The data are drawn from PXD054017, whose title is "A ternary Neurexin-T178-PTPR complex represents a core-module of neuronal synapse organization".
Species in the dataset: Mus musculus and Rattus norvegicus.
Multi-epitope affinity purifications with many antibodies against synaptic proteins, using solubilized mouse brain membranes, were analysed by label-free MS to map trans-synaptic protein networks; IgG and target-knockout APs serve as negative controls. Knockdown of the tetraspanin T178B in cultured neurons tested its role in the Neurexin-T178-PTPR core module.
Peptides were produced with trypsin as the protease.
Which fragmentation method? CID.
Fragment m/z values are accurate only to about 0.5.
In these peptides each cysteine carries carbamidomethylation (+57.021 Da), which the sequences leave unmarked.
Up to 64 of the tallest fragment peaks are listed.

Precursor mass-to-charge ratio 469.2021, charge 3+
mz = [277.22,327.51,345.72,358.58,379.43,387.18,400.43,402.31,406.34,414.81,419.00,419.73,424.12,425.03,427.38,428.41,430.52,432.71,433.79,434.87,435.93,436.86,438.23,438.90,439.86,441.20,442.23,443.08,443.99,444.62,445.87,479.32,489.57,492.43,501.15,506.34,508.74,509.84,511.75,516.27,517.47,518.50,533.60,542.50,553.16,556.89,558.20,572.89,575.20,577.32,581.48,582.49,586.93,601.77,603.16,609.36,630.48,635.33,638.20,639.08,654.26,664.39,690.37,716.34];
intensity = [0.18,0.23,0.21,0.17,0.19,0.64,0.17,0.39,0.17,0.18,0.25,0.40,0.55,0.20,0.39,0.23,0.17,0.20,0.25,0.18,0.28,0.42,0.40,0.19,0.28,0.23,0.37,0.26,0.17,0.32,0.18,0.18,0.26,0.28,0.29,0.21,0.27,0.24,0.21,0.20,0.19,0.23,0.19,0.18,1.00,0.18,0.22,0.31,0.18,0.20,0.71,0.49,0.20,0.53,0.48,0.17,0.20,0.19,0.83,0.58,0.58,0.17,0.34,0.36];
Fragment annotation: 387.18 y3 +PDR | 516.27 y4 +E | 603.16 y5 +S | 690.37 y6 +S | 345.72 y6++ | 427.38 y7++ +Y | 553.16 b5 | 277.22 b5++ | 716.34 b6 +Y | 402.31 b7++ +S
Interpretation: HAESQYSSEPDR (very strong, 98%)
Mods: none; Molecular formula: C57H84N18O24; Error: -4.3 ppm; Explained intensity: 22%; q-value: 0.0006; Precursor neutral mass: 1404.584 Da; Order not shown by the fragments: H1-Q5, P10-R12